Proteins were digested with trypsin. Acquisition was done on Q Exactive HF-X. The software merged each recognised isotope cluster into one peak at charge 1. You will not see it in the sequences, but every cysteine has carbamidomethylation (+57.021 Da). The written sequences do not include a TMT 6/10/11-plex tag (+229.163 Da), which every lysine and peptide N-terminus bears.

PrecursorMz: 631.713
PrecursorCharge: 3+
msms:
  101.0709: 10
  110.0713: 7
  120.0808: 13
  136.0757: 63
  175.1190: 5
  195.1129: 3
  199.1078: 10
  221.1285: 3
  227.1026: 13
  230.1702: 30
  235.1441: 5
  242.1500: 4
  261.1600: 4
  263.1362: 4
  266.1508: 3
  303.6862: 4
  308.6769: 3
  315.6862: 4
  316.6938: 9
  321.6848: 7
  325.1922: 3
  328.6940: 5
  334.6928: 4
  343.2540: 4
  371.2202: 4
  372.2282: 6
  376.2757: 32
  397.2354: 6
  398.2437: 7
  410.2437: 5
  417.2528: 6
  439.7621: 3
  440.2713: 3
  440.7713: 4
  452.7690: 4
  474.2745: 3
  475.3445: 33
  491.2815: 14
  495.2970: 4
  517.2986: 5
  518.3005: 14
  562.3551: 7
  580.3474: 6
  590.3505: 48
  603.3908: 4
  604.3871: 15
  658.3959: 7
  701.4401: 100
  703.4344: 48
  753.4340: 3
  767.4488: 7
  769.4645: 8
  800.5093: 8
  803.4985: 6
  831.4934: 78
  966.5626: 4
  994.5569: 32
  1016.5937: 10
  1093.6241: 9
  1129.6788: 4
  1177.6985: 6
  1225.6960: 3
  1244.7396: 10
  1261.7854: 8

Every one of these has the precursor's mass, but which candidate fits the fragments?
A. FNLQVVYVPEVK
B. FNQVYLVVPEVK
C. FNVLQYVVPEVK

C. Compare the matched b and y ions: 8 for A, 8 for B and 11 for C.

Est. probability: 0.99
Assigned peaks:
701.4401,y4
831.4934,b5
136.0757,immonium Y
590.3505,b3
703.4344,b4
475.3445,y2
994.5569,b6
376.2757,y1
230.1702,whole tag
604.3871,y3
491.2815,b2
227.1026,internal PE
120.0808,immonium F
101.0709,immonium Q
199.1078,internal PE-CO
1093.6241,b7
800.5093,y5
562.3551,a3
803.4985,a5
966.5626,a6
242.1500,internal LQ